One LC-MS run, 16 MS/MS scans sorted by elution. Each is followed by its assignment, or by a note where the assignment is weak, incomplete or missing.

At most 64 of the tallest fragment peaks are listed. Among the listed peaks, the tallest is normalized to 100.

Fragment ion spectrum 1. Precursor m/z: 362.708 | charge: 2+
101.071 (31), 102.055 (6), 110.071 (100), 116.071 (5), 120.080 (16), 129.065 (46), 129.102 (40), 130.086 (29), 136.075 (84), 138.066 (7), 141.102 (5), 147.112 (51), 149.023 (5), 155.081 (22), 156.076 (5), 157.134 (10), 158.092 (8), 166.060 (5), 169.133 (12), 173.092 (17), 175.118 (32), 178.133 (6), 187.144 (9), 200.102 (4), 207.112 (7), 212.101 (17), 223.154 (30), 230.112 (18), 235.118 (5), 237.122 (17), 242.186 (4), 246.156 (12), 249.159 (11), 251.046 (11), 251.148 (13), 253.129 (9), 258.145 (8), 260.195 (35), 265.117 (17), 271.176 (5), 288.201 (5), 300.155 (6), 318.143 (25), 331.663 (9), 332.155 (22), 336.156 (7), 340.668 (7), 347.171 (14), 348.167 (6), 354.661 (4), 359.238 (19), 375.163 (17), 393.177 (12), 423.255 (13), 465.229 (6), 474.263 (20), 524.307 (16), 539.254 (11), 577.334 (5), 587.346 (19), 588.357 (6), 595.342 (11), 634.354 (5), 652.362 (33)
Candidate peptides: {"AGATYIK picked at isotope +1": 0.99}
Matched intensity: 45%; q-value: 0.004; Order taken from the database: none
Peak labels: 147.112 (y1+), 260.195 (y2+), 423.255 (y3+), 524.307 (y4+), 595.342 (y5+), 652.362 (y6+), 129.065 (b2+), 200.102 (b3+), 129.102 (y1-H2O+), 130.086 (y1-NH3+), 242.186 (y2-H2O+), 577.334 (y5-H2O+), 634.354 (y6-H2O+), 101.071 (a2+), 212.101 (GAT-H2O internal), 230.112 (GAT internal), 318.143 (ATY-H2O internal), 336.156 (ATY internal), 393.177 (GATY internal), 136.075 (imm Y)

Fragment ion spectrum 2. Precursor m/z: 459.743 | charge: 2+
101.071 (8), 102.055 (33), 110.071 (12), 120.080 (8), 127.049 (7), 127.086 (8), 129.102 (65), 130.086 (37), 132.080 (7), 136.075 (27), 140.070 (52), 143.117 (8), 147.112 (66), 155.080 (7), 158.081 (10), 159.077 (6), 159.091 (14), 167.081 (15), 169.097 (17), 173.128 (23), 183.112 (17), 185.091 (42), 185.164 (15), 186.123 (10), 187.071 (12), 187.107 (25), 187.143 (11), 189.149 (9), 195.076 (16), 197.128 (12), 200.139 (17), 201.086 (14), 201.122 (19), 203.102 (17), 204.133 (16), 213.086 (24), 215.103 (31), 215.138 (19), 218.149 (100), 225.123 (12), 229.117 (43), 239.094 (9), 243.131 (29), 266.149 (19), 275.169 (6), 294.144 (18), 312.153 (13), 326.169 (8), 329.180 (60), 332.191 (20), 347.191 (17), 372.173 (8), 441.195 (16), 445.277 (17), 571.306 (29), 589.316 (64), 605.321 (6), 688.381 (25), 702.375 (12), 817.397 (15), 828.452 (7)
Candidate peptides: {"VDAGELGAGK picked at isotope +2": 0.99}
Matched intensity: 27%; Order taken from the database: A3-E5
Peak labels: 147.112 (y1+), 204.133 (y2+), 275.169 (y3+), 332.191 (y4+), 445.277 (y5+), 702.375 (y8+), 817.397 (y9+), 215.103 (b2+), 129.102 (y1-H2O+), 130.086 (y1-NH3+), 186.123 (y2-H2O+), 187.107 (a2+), 102.055 (imm E)

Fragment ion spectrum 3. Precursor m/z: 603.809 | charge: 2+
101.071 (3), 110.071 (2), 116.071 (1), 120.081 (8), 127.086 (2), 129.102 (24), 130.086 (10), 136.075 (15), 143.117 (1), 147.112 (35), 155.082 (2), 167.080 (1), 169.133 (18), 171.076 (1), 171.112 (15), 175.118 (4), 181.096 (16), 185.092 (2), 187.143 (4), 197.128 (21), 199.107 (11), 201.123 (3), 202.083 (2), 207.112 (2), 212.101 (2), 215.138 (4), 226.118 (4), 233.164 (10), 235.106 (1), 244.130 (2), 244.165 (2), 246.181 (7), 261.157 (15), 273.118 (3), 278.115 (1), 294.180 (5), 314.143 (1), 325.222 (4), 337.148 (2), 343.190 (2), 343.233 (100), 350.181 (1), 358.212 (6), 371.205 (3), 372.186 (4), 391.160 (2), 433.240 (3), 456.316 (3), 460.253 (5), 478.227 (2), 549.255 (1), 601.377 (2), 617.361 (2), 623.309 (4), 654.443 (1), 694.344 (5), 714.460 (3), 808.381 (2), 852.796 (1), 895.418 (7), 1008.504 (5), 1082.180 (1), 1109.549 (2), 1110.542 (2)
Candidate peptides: {"PTLSNAYAQNK": 0.99}
Matched intensity: 43%; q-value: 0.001; Order taken from the database: A8-Q9
Peak labels: 147.112 (y1+), 261.157 (y2+), 460.253 (y4+), 623.309 (y5+), 694.344 (y6+), 808.381 (y7+), 895.418 (y8+), 1008.504 (y9+), 1109.549 (y10+), 199.107 (b2+), 129.102 (y1-H2O+), 130.086 (y1-NH3+), 244.130 (y2-NH3+), 372.186 (y3-NH3+), 181.096 (b2-H2O+), 294.180 (b3-H2O+), 171.112 (a2+), 273.118 (SNA internal), 314.143 (AQN internal), 101.071 (imm Q), 136.075 (imm Y)

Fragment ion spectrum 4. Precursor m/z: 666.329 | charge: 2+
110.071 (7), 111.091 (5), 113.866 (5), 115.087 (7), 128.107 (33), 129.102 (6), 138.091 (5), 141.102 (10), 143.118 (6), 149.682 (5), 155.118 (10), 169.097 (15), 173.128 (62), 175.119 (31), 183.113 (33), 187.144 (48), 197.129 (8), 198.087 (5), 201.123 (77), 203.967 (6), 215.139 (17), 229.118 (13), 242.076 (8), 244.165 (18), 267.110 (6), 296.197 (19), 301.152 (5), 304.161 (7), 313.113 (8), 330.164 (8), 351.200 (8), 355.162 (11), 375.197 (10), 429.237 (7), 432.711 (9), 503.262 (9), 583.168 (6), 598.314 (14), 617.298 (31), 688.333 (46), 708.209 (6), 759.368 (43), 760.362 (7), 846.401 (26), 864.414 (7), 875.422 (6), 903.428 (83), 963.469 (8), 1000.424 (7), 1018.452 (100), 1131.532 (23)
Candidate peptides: {"VTIN(deam)GSAANQAER": 0.99}
Matched intensity: 73%; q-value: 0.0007; Order taken from the database: V1-T2
Peak labels: 175.119 (y1+), 304.161 (y2+), 375.197 (y3+), 503.262 (y4+), 617.298 (y5+), 688.333 (y6+), 759.368 (y7+), 846.401 (y8+), 903.428 (y9+), 1018.452 (y10+), 1131.532 (y11+), 201.123 (b2+), 429.237 (b4+), 183.113 (b2-H2O+), 296.197 (b3-H2O+), 173.128 (a2+), 187.144 (TI-CO internal), 197.129 (TI-H2O internal), 215.139 (TI internal), 229.118 (IN(deam) internal), 330.164 (TIN(deam) internal)

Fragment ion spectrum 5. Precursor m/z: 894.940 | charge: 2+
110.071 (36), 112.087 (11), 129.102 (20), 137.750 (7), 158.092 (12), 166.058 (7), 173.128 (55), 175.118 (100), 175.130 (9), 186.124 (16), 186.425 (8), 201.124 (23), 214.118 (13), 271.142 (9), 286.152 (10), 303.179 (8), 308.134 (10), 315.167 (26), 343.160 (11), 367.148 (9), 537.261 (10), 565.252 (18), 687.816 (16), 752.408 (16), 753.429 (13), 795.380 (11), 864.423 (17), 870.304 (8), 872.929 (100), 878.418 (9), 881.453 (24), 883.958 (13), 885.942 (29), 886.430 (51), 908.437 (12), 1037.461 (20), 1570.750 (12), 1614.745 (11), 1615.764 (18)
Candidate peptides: {"TVNVELTEEQAHIQR, carrying a sodium ion in place of a proton (+21.982 Da) at an undetermined site": 0.90}
Peak labels: 175.118 (y1+), 303.179 (y2+), 752.408 (y6+), 881.453 (y7+), 201.124 (b2+), 315.167 (b3+), 565.252 (b5+), 908.437 (b8+), 1037.461 (b9+), 1614.745 (b14+), 158.092 (y1-NH3+), 286.152 (y2-NH3+), 864.423 (y7-NH3+), 1570.750 (y13-H2O+), 173.128 (a2+), 537.261 (a5+), 885.942 (parent-H2O++), 886.430 (parent-NH3++), 186.124 (VN-CO internal), 214.118 (VN internal), 110.071 (imm H), 112.087 (imm R-NH3)

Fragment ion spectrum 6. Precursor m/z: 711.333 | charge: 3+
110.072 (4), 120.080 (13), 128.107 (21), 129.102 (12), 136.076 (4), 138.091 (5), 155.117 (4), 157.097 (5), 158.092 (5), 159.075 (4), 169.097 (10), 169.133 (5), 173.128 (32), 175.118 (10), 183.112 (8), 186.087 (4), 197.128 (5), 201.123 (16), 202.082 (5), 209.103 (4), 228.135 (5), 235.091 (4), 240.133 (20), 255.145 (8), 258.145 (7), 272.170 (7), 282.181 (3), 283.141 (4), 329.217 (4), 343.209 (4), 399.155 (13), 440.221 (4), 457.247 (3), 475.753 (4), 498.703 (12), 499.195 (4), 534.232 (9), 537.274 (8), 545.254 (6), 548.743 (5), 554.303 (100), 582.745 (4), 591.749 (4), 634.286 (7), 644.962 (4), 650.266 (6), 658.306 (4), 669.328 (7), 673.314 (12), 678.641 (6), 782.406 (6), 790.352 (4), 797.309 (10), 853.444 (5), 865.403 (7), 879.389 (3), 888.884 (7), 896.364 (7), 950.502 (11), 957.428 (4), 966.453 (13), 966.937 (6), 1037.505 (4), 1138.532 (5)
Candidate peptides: {"VTGVDTVDGNVSPAIDPNAPR with a calcium ion in place of two protons (+37.947 Da) (unlocalised)": 0.90}
Peak labels: 175.118 (y1+), 272.170 (y2+), 343.209 (y3+), 457.247 (y4+), 554.303 (y5+), 669.328 (y6+), 782.406 (y7+), 853.444 (y8+), 950.502 (y9+), 475.753 (y9++), 201.123 (b2+), 258.145 (b3+), 158.092 (y1-NH3+), 255.145 (y2-NH3+), 440.221 (y4-NH3+), 537.274 (y5-NH3+), 879.389 (y17-H2O++), 957.428 (y19-H2O++), 183.112 (b2-H2O+), 240.133 (b3-H2O+), 173.128 (a2+), 129.102 (GV-CO internal), 157.097 (GV internal), 159.075 (TG internal), 169.097 (PA internal), 186.087 (NA internal), 282.181 (PAI internal), 283.141 (PNA internal)

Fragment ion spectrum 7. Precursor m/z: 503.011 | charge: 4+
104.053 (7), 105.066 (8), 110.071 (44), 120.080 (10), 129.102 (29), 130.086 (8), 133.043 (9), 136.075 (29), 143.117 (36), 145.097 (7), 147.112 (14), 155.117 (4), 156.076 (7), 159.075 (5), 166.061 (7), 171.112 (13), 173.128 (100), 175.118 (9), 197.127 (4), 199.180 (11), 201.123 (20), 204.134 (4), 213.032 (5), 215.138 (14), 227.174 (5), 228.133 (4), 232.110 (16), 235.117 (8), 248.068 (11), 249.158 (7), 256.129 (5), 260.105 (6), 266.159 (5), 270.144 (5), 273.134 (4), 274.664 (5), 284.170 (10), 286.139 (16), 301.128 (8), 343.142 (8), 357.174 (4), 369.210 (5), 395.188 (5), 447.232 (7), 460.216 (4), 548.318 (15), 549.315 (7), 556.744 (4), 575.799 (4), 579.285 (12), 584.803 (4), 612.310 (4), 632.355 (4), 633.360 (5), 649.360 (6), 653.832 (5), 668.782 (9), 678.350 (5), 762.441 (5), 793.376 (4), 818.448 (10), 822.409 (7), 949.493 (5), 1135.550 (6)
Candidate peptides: {"LSC(cam)VLNTN(deam)GKVDFIYHK": 0.45, "LSC(cam)VLNTNGKVDFIYHK picked at isotope +1": 0.25, "LSC(cam)VLN(deam)TNGKVDFIYHK": 0.15}
The extra dalton could be deamidation or an isotope peak.
Peak labels for the first candidate: 147.112 (y1+), 284.170 (y2+), 447.232 (y3+), 822.409 (y6+), 201.123 (b2+), 460.216 (b4+), 129.102 (y1-H2O+), 130.086 (y1-NH3+), 266.159 (y2-H2O+), 343.142 (b3-H2O+), 173.128 (a2+), 110.071 (imm H), 120.080 (imm F), 133.043 (imm C(cam)), 136.075 (imm Y)

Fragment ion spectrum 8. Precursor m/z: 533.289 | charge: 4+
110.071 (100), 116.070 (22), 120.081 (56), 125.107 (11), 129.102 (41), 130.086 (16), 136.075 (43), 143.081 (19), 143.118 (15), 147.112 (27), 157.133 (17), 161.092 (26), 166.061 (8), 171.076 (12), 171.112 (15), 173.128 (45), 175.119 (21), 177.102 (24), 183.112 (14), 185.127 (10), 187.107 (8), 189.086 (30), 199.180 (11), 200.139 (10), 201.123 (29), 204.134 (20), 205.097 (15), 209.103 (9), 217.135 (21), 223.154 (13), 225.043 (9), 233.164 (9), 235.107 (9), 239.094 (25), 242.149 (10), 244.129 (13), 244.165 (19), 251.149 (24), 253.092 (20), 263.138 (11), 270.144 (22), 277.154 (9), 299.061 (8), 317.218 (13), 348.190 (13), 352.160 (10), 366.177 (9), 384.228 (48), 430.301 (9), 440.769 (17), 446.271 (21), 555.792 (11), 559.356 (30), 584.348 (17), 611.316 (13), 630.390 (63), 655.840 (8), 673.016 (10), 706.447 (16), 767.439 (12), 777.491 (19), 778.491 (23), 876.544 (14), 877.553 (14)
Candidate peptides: {"LSGVVDHLAQN(deam)DLHALSLAR": 0.75, "LSGVVDHLAQNDLHALSLAR picked at isotope +1": 0.10}
The extra dalton could be deamidation or an isotope peak.
Peak labels for the first candidate: 175.119 (y1+), 446.271 (y4+), 559.356 (y5+), 630.390 (y6+), 767.439 (y7+), 384.228 (y7++), 440.769 (y8++), 555.792 (y10++), 673.016 (y19+++), 201.123 (b2+), 611.316 (y11-NH3++), 183.112 (b2-H2O+), 173.128 (a2+), 244.129 (SGV internal), 352.160 (VDH internal), 366.177 (DHL internal), 110.071 (imm H)

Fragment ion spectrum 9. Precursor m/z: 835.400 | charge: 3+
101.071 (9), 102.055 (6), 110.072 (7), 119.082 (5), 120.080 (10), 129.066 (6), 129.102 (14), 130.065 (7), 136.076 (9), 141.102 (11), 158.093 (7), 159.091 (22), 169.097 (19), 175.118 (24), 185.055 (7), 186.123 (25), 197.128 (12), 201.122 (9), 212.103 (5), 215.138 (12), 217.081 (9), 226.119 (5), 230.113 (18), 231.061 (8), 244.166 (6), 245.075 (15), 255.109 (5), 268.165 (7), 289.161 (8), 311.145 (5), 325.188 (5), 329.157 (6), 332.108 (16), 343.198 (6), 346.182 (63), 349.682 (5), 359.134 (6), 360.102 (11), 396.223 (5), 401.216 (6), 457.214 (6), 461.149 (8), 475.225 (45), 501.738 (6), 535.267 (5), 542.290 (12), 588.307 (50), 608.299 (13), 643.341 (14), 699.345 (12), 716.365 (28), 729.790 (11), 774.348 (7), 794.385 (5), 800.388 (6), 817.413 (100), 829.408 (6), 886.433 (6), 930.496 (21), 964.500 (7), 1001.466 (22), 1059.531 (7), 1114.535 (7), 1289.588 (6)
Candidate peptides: {"GAVK(cam)ETWGDLTDDEITQLEGNR": 0.70}
Peak labels: 175.118 (y1+), 289.161 (y2+), 346.182 (y3+), 475.225 (y4+), 588.307 (y5+), 716.365 (y6+), 817.413 (y7+), 930.496 (y8+), 1059.531 (y9+), 1289.588 (y11+), 129.066 (b2+), 542.290 (b5+), 643.341 (b6+), 829.408 (b7+), 886.433 (b8+), 1001.466 (b9+), 1114.535 (b10+), 608.299 (b11++), 158.093 (y1-NH3+), 329.157 (y3-NH3+), 457.214 (y4-H2O+), 699.345 (y6-NH3+), 349.682 (y6-H2O++), 800.388 (y7-NH3+), 396.223 (b4-NH3+), 101.071 (a2+), 197.128 (LT-H2O internal), 212.103 (TQ-H2O internal), 215.138 (LT internal), 217.081 (TD internal), 230.113 (TQ internal), 231.061 (DD internal), 245.075 (DE internal), 325.188 (ITQ-H2O internal), 332.108 (TDD internal), 343.198 (ITQ internal), 359.134 (WGD internal), 360.102 (DDE internal), 461.149 (TDDE internal), 102.055 (imm E), 159.091 (imm W)

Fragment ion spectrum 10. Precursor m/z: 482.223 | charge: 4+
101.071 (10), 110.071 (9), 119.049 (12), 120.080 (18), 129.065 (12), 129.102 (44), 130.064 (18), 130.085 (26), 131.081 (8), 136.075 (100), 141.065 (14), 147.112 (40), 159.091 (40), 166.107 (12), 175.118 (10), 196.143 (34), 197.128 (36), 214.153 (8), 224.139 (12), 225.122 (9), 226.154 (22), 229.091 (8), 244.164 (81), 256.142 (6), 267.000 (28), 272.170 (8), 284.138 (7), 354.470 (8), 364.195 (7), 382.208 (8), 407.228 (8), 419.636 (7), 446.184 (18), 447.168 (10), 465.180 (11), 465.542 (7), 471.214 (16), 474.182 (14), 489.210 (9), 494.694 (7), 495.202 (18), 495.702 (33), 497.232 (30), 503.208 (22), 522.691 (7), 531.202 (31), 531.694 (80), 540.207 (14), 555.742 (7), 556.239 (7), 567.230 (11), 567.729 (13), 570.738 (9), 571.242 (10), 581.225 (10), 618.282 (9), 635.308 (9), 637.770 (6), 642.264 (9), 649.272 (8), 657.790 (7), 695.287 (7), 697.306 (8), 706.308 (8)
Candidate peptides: {"QLGTDPWQDVLNNYPK and a calcium ion in place of two protons (+37.947 Da), position not fixed by the fragments": 0.40}
Peak labels: 147.112 (y1+), 244.164 (y2+), 407.228 (y3+), 635.308 (y5+), 657.790 (y10++), 706.308 (y11++), 129.102 (y1-H2O+), 130.085 (y1-NH3+), 226.154 (y2-H2O+), 618.282 (y5-NH3+), 555.742 (y9-H2O++), 556.239 (y9-NH3++), 649.272 (y10-NH3++), 697.306 (y11-H2O++), 224.139 (b2-H2O+), 225.122 (b2-NH3+), 382.208 (b4-H2O+), 497.232 (b5-H2O+), 101.071 (a1+), 214.153 (a2+), 489.210 (NNYP internal), 136.075 (imm Y), 159.091 (imm W)

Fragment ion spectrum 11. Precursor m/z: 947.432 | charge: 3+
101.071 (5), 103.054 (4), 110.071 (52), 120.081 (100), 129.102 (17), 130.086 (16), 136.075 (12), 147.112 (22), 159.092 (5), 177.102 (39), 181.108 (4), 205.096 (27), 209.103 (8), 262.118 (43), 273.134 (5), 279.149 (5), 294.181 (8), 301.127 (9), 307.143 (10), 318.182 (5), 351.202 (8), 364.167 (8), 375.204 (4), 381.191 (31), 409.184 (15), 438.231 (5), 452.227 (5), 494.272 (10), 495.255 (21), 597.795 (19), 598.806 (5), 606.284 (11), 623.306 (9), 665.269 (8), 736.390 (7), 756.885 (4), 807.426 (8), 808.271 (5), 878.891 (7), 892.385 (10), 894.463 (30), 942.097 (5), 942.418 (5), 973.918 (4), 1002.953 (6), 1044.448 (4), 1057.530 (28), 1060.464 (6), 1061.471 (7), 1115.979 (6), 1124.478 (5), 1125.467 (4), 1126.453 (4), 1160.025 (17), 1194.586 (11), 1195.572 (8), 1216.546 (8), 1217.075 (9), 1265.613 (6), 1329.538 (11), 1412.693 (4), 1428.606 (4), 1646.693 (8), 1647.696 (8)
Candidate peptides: {"GFGFIAQDNGGQDVFAHYSAIQGSGFK, carrying a sodium ion in place of a proton (+21.982 Da) at an undetermined site": 0.90}
Peak labels: 147.112 (y1+), 294.181 (y2+), 351.202 (y3+), 438.231 (y4+), 495.255 (y5+), 623.306 (y6+), 736.390 (y7+), 807.426 (y8+), 894.463 (y9+), 1057.530 (y10+), 1194.586 (y11+), 597.795 (y11++), 1265.613 (y12+), 1412.693 (y13+), 1002.953 (y19++), 1060.464 (y20++), 1124.478 (y21++), 1160.025 (y22++), 1216.546 (y23++), 205.096 (b2+), 262.118 (b3+), 409.184 (b4+), 1329.538 (b13+), 1428.606 (b14+), 1646.693 (b16+), 892.385 (b17++), 973.918 (b18++), 129.102 (y1-H2O+), 130.086 (y1-NH3+), 606.284 (y6-NH3+), 1115.979 (y21-NH3++), 1044.448 (b20-NH3++), 177.102 (a2+), 381.191 (a4+), 181.108 (AH-CO internal), 209.103 (AH internal), 273.134 (HY-CO internal), 301.127 (HY internal), 101.071 (imm Q), 110.071 (imm H), 120.081 (imm F), 136.075 (imm Y), 1647.696 (b16+ 13C)

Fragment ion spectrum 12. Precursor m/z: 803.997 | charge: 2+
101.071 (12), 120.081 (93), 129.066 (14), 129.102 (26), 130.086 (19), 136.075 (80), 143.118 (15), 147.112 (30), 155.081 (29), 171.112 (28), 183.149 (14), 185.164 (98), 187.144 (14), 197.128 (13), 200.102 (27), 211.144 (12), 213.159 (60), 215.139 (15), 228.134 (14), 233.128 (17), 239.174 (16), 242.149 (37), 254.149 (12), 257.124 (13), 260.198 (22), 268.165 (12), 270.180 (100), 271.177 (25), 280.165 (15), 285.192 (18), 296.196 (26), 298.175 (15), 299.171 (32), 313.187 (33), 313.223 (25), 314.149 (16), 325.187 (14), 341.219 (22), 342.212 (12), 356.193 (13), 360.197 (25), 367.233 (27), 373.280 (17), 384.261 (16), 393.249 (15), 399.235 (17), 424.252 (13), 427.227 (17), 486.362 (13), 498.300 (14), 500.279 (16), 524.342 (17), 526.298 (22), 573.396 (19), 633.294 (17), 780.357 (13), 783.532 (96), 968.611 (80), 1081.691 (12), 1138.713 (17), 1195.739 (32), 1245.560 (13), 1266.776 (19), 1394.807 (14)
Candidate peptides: {"KAALGGLLIGFMATLK picked at isotope +3": 0.40}
Peak labels: 147.112 (y1+), 260.198 (y2+), 271.177 (b3+), 384.261 (b4+), 498.300 (b6+), 129.102 (y1-H2O+), 130.086 (y1-NH3+), 254.149 (b3-NH3+), 367.233 (b4-NH3+), 424.252 (b5-NH3+), 120.081 (imm F)

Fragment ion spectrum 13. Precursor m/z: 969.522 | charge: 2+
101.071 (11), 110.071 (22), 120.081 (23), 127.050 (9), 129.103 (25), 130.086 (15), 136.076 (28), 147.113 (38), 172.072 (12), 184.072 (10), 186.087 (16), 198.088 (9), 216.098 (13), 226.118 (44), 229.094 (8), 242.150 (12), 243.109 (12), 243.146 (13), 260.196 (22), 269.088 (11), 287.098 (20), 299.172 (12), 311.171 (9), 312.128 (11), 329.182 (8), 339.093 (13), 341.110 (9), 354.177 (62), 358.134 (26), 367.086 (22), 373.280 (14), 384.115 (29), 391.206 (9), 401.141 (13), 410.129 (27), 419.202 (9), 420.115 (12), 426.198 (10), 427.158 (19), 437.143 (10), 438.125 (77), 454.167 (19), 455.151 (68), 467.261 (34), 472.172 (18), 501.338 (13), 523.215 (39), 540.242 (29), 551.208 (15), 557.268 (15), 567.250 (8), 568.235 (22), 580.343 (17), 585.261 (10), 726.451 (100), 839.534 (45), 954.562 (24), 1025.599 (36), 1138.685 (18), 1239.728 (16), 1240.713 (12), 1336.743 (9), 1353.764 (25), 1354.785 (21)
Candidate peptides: {"NN(deam)GNAINTLADLPQQLIK": 0.95}
Matched intensity: 66%; Order taken from the database: N1-G3, A5-I6, P13-Q14
Peak labels: 147.113 (y1+), 260.196 (y2+), 373.280 (y3+), 501.338 (y4+), 726.451 (y6+), 839.534 (y7+), 954.562 (y8+), 1025.599 (y9+), 1138.685 (y10+), 1239.728 (y11+), 1353.764 (y12+), 287.098 (b3+), 401.141 (b4+), 585.261 (b6+), 129.103 (y1-H2O+), 130.086 (y1-NH3+), 1336.743 (y12-NH3+), 269.088 (b3-H2O+), 384.115 (b4-NH3+), 454.167 (b5-H2O+), 455.151 (b5-NH3+), 567.250 (b6-H2O+), 568.235 (b6-NH3+), 557.268 (a6+), 172.072 (GN internal), 186.087 (NA internal), 198.088 (NT-H2O internal), 216.098 (NT internal), 226.118 (PQ internal), 242.150 (QL internal), 243.109 (GNA internal), 299.172 (NAI internal), 311.171 (INT-H2O internal), 329.182 (INT internal), 354.177 (PQQ internal), 358.134 (N(deam)GNA internal), 467.261 (LPQQ internal), 580.343 (PQQLI internal), 101.071 (imm Q)

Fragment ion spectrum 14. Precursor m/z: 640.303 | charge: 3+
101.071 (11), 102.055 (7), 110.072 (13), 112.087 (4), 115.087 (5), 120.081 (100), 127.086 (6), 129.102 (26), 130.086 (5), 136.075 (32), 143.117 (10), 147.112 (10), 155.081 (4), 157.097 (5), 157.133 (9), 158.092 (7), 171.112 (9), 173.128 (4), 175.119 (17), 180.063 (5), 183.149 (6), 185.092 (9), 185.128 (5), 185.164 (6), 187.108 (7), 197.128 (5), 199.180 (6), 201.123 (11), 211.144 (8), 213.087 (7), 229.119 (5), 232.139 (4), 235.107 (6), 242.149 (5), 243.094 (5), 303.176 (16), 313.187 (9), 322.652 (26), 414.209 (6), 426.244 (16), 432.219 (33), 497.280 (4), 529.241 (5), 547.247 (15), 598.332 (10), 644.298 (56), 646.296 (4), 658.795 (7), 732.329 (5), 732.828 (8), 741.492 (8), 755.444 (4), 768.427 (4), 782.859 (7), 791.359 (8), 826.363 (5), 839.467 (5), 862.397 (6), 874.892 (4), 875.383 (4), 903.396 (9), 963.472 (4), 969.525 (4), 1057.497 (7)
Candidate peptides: {"LGPSTFGIFDAFPDEAGR with a sodium ion in place of a proton (+21.982 Da) (unlocalised)": 0.90}
Peak labels: 175.119 (y1+), 232.139 (y2+), 303.176 (y3+), 432.219 (y4+), 547.247 (y5+), 644.298 (y6+), 322.652 (y6++), 791.359 (y7+), 862.397 (y8+), 658.795 (y12++), 732.329 (y13++), 782.859 (y14++), 826.363 (y15++), 874.892 (y16++), 903.396 (y17++), 171.112 (b2+), 1057.497 (b10+), 158.092 (y1-NH3+), 414.209 (y4-H2O+), 529.241 (y5-H2O+), 143.117 (a2+), 127.086 (GP-CO internal), 155.081 (GP internal), 157.097 (PS-CO internal), 185.092 (PS internal), 213.087 (PD internal), 102.055 (imm E), 112.087 (imm R-NH3), 120.081 (imm F), 732.828 (y13++ 13C)

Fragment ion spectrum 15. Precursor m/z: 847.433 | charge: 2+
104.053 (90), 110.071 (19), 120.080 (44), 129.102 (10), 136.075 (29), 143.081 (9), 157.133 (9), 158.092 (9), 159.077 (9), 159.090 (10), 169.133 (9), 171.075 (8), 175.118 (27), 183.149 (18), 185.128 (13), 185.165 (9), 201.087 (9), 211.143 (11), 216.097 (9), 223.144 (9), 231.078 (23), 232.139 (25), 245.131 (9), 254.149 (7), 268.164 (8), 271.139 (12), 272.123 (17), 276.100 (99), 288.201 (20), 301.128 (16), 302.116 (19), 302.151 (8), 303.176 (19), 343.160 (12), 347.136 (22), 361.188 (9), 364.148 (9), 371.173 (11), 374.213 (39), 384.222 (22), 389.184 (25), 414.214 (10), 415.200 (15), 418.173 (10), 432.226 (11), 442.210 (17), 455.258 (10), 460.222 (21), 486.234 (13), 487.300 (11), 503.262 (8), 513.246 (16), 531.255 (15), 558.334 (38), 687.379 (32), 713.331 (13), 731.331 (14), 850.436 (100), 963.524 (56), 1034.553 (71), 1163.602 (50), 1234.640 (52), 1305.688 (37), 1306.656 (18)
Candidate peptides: no confident match

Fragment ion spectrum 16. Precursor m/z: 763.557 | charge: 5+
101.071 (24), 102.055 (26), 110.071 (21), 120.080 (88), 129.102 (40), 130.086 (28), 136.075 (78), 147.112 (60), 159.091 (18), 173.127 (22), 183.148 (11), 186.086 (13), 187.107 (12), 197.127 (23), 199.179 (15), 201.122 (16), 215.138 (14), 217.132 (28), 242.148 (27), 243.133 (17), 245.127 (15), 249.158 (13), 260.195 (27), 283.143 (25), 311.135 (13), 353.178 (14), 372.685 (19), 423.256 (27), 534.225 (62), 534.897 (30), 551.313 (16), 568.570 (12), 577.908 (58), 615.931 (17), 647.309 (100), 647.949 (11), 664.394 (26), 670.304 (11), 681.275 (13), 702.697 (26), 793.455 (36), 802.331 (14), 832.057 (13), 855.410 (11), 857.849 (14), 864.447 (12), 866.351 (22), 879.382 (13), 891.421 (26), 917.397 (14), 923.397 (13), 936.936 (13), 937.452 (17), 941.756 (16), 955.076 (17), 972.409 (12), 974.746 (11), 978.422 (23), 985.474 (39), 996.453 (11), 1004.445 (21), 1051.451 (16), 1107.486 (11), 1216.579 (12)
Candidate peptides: {"DRFDLPFSDTQLEELPFYRPDENSAEIQYLK with a calcium ion in place of two protons (+37.947 Da); the site is not settled": 0.40}
Peak labels: 147.112 (y1+), 260.195 (y2+), 423.256 (y3+), 551.313 (y4+), 664.394 (y5+), 936.936 (y15++), 985.474 (y16++), 534.225 (b4+), 647.309 (b5+), 372.685 (b6++), 891.421 (b7+), 866.351 (b14++), 955.076 (b23+++), 129.102 (y1-H2O+), 130.086 (y1-NH3+), 857.849 (b14-NH3++), 215.138 (LE-CO internal), 217.132 (PF-CO internal), 242.148 (QL internal), 243.133 (LE internal), 245.127 (PF internal), 283.143 (FY-CO internal), 311.135 (FY internal), 101.071 (imm Q), 102.055 (imm E), 120.080 (imm F), 136.075 (imm Y)

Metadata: Proteolysis: trypsin. Setup: Q Exactive, HCD.